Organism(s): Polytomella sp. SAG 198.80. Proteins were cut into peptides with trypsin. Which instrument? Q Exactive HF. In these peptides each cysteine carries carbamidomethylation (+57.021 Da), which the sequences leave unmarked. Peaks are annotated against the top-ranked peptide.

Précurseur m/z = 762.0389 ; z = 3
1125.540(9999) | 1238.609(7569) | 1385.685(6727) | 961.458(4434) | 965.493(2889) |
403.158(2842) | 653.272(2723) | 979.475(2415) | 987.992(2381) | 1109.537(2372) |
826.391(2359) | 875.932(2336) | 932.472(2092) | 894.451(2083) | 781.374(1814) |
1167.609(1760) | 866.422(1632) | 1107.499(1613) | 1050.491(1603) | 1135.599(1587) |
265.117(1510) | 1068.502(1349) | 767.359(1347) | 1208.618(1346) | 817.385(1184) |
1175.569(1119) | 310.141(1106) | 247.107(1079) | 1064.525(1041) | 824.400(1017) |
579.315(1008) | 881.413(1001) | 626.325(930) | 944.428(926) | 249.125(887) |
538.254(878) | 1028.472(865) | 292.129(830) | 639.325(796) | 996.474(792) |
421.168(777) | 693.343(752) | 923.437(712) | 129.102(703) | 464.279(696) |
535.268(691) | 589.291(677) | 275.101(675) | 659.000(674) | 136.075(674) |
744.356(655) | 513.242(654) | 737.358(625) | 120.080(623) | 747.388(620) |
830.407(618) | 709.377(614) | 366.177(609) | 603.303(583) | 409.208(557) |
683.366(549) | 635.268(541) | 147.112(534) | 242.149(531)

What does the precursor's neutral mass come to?
In daltons, 2283.095, from (m/z − 1.00728) × 3.

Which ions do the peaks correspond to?
147.112 y1+ +K
310.141 y2+ +M[Dioxidation]
409.208 y3+ +V
538.254 y4+ +E
653.272 y5+ +D
781.374 y6+ +K
894.451 y7+ +L
1068.502 y9+ +SS
1125.540 y10+ +G
1238.609 y11+ +L
1385.685 y12+ +F
693.343 y12++
826.391 y14++ +EH
875.932 y15++ +V
932.472 y16++ +I
421.168 b3+ +EYQ
987.992 b17++
129.102 y1-H2O+
292.129 y2-H2O+
635.268 y5-H2O+
1050.491 y9-H2O+
817.385 y14-H2O++
275.101 b2-H2O+
403.158 b3-H2O+
744.356 b6-H2O+
881.413 b7-H2O+
1028.472 b8-H2O+
979.475 b17-NH3++
265.117 a2+
242.149 int. QI
366.177 int. VEH
513.242 int. VEHF
120.080 imm F
136.075 imm Y

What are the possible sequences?
EYQIVEHFLGSSLKDEVM[Dioxidation]K
Reliability: 0.90
Next best: none found

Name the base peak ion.
m/z 1125.540: y10+, the last 10 residues (GSSLKDEVMK), charge 1+.

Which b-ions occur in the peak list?
b3 and b17.

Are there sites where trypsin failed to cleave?
Missed sites: 1, after K14.

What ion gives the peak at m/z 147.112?
m/z 147.112 is identified as y1+, representing the last residue (K), charge 1+.